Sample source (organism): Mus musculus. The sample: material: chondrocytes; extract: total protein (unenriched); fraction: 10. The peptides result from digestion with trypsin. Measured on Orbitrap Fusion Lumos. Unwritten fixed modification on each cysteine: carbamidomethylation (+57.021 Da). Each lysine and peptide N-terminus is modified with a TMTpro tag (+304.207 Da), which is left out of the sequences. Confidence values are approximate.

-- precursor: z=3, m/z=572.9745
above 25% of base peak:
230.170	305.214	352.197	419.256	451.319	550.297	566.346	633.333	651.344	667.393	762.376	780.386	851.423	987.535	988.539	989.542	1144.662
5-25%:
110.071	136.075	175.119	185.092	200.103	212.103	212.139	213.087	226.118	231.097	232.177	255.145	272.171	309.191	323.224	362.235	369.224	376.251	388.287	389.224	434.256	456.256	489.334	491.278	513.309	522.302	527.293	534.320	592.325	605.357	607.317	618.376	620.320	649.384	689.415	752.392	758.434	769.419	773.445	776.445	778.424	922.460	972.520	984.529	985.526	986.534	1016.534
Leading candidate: GGMTEAAQTDK (high, 99%)
PTMs: only the fixed ones | Molecular formula: C59[13C]14H123N15[15N]4O25S | Precursor error: +0.4 ppm | Backbone bonds with an ion: 10 of 10 | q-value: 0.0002 | From protein: BAG family molecular chaperone regulator 3 (Bag3, Q9JLV1) | Residues: 142-152 | Measured neutral mass: 1715.902 Da
Interpreted peaks:
internal AQ	200.103
internal TE-H2O	213.087
internal TE	231.097
whole tag	305.214
b1	362.235
y4-H2O²⁺	389.224
b2	419.256
y1	451.319
a3	522.302
b3	550.297
y2	566.346
b4-H2O	633.333
y3-H2O	649.384
b4	651.344
y3	667.393
a5	752.392
b5-H2O	762.376
y4-NH3	778.424
b5	780.386
b6	851.423
b7	922.460